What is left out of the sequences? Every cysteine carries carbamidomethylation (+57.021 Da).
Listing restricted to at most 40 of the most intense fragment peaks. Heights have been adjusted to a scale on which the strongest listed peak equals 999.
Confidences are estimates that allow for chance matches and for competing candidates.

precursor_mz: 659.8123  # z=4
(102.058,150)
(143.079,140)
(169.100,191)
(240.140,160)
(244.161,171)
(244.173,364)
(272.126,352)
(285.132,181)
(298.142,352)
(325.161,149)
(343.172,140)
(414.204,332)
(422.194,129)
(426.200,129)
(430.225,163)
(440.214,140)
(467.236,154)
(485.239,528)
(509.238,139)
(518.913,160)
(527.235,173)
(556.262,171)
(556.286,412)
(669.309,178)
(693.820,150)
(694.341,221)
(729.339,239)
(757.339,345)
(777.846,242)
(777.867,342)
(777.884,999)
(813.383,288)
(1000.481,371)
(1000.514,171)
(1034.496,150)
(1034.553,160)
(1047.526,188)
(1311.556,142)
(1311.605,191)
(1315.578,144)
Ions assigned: 143.079: b2 | 244.161: y2 | 272.126: b3 | 414.204: b5 | 426.200: internal-PAAGE | 430.225: y4 | 485.239: b6 | 518.913: y15^3 | 556.262: b7 | 693.820: y13^2 | 694.341: y21^3 | 729.339: y14^2 | 777.867: y15^2 | 813.383: y16^2 | 1000.481: y9 | 1315.578: y12
Top candidate: AAEAAAAPAESAAPAAGEEPSKEEGEPK
Reliability: very likely, 90%
Mods: none | Molecular formula: C110H174N30O45 | Error: -1.8 ppm | Matched intensity: 41% | Backbone bonds with an ion: 13 of 27 | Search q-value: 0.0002

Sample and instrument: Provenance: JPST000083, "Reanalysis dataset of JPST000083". The sample was sourced from Homo sapiens. Sample conditions: strain: 414C2 induced pluripotent stem cell line; material: cells. Digestion: trypsin. The mass spectrometer used for acquisition was TripleTOF 5600.